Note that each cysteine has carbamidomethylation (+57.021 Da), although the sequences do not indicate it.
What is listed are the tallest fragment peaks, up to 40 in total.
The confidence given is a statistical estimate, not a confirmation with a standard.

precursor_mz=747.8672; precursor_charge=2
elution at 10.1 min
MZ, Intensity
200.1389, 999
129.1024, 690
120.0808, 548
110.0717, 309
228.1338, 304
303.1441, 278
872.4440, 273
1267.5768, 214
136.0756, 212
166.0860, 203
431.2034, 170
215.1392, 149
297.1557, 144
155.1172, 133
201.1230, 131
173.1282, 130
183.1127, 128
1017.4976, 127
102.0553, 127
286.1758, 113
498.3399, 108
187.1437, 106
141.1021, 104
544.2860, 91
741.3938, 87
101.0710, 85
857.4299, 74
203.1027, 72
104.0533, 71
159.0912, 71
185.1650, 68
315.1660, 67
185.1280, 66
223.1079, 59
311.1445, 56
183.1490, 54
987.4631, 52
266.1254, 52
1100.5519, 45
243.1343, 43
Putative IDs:
1. NISYSDTGLLGAHF - firm
Mods: none | Calculated monoisotopic mass: 1493.7151 Da | Matched intensity: 57% | Measured neutral mass: 1493.720 Da | Order taken from the database: N1-I2, S5-L9, G11-A12
Labelled peaks: 110.0717 = Imm-H | 120.0808 = Imm-F | 136.0756 = Imm-Y | 166.0860 = y1 | 173.1282 = int IS-CO | 183.1127 = int IS-H2O | 200.1389 = a2 | 201.1230 = int IS | 228.1338 = b2 | 266.1254 = int GAH | 297.1557 = b3-H2O | 303.1441 = y2 | 315.1660 = b3 | 431.2034 = y4 | 544.2860 = y5 | 1017.4976 = y10

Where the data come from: Taxonomy: Mus musculus. Experimental condition: extract: 80% acetonitrile supernatant, HLB solid phase extraction, reduced and alkylated peptides. Data were acquired on peptides that had not been treated with a protease. The experiment used Q Exactive as its mass spectrometer.